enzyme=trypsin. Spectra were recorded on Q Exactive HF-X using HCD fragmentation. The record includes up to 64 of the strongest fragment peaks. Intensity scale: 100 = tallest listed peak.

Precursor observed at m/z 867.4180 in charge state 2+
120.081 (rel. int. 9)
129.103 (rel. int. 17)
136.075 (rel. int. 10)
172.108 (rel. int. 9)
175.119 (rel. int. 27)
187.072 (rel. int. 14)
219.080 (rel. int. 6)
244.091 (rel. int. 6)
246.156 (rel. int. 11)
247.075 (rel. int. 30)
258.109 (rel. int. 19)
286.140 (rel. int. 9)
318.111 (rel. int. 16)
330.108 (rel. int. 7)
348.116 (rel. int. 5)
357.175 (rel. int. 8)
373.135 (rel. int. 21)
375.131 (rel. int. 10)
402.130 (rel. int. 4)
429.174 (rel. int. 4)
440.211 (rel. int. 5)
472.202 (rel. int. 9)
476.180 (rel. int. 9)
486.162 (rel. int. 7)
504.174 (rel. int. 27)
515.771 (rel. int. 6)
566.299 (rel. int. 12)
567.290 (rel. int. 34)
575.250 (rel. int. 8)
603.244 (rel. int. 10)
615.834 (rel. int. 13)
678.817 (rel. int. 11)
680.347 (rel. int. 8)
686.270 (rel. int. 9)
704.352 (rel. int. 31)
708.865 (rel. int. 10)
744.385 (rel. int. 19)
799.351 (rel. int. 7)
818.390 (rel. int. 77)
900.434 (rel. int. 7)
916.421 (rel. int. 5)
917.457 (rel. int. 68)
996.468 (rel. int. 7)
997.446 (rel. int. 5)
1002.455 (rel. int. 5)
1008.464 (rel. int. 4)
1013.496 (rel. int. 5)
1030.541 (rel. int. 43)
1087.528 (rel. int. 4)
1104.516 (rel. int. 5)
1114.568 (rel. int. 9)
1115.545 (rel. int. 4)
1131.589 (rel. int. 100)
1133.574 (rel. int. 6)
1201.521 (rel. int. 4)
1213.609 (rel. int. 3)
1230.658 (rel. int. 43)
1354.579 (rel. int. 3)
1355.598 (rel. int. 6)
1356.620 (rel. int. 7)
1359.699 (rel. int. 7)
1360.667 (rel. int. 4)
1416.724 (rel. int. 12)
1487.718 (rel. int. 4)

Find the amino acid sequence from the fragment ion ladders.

Precursor m/z = 867.4180, charge = 2+, neutral mass = 1732.821 Da.

y ions in order from the C-terminus, measured from water plus a proton (19.018):
y1 175.119: +156.101 = R
y ion 567.290: +392.171 = a gap, left open
y ion 704.352: +137.062 = H
y ion 818.390: +114.038 = N
y ion 917.457: +99.067 = V
y ion 1030.541: +113.084 = L/I
y ion 1131.589: +101.048 = T
y ion 1230.658: +99.069 = V
y ion 1359.699: +129.041 = E
y ion 1416.724: +57.025 = G
From the last y ion up to MH+: 317.10 = a gap that fits M + W (order open)

In the b series, reading runs from the N-terminus and begins at a proton (1.007):
b2 247.075: +246.068 = a gap that fits D + M (order open)
b3 318.111: +71.036 = A
b4 375.131: +57.020 = G
b5 504.174: +129.043 = E
b6 603.244: +99.070 = V

Putting the steps together: [gap 246.068]AGEVTLVNH[gap 392.171]R. This is not a full sequence. Any L could be I.

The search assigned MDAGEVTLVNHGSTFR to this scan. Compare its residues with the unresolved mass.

246.068: MD, 246.067 by calculation
392.171: GSTF, 392.170 by calculation
The peptide's calculated mass is 1732.820 Da.

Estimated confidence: firm, 99%
Peak labels: y1 +R at 175.12, y5 at 567.29, y6 +H at 704.35, y7 +N at 818.39, y8 +V at 917.46, y9 +L at 1030.54, y9++ at 515.77, y10 +T at 1131.59, y10++ at 566.30, y11 +V at 1230.66, y11++ at 615.83, y12 +E at 1359.70, y12++ at 680.35, y13 +G at 1416.72, y13++ at 708.87, y14++ +A at 744.39, b2 +MD at 247.08, b3 +A at 318.11, b4 +G at 375.13, b5 +E at 504.17, b6 +V at 603.24, y8-NH3 at 900.43, y10-NH3 at 1114.57, b5-H2O at 486.16, a2 at 219.08, a5 at 476.18, a6 at 575.25, int(DA) at 187.07, int(DAG) at 244.09, int(AGE) at 258.11, int(GEV) at 286.14, int(AGEV) at 357.18, int(DAGE) at 373.14, imm. F at 120.08